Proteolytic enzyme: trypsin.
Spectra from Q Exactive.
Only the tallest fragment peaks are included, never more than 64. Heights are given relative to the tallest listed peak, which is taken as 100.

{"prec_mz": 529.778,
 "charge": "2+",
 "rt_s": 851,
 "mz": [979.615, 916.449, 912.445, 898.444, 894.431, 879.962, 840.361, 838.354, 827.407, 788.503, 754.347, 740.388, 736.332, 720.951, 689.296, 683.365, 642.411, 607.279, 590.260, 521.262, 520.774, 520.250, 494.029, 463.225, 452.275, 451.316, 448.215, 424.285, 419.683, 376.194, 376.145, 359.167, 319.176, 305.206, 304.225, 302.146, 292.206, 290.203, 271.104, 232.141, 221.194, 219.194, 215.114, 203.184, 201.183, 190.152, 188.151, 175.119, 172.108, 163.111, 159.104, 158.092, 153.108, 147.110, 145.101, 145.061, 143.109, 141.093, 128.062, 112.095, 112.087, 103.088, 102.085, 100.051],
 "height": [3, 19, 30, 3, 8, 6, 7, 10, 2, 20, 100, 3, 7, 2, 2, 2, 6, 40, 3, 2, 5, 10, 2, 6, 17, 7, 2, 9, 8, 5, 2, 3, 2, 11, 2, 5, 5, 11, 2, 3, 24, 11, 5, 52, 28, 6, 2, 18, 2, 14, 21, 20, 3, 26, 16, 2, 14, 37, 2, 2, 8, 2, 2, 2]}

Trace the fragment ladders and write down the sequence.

Neutral mass 1057.541 Da (precursor m/z 529.778, 2+).

Starting from water plus a proton (19.018), the y series reads from the C-terminus:
y1 175.119: +156.101 = R
y2 232.141: +57.022 = G
y3 319.176: +87.035 = S
y4 376.194: +57.018 = G
y5 463.225: +87.031 = S
y6 520.250: +57.025 = G
y7 607.279: +87.029 = S
The last y ion falls 451.27 short of MH+, which corresponds to F with the terminal +304.21

The b series goes from the N-terminus, and its starting value is a proton (1.007):
b1 452.275: +451.268 = F with the terminal +304.21
b 683.365: +231.090 = an unresolved gap
b 740.388: +57.023 = G
Between the last b ion and the whole peptide (MH+ - H2O): 300.15 = an unresolved gap

This spectrum was matched to [iTRAQ8plex]-FSGSGSGR, which has a computed mass of 1057.546 Da.

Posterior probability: 99%
Labelled peaks: y1 = 175.119 | y2 = 232.141 | y3 = 319.176 | y4 = 376.194 | y5 = 463.225 | y6 = 520.250 | y7 = 607.279 | b1 = 452.275 | b4 = 683.365 | b5 = 740.388 | y1-17 = 158.092 | y2-17 = 215.114 | y3-17 = 302.146 | y4-17 = 359.167 | a1 = 424.285 | parent-18^2+ = 520.774 | parent-17^2+ = 521.262 | imm(R-17) = 112.087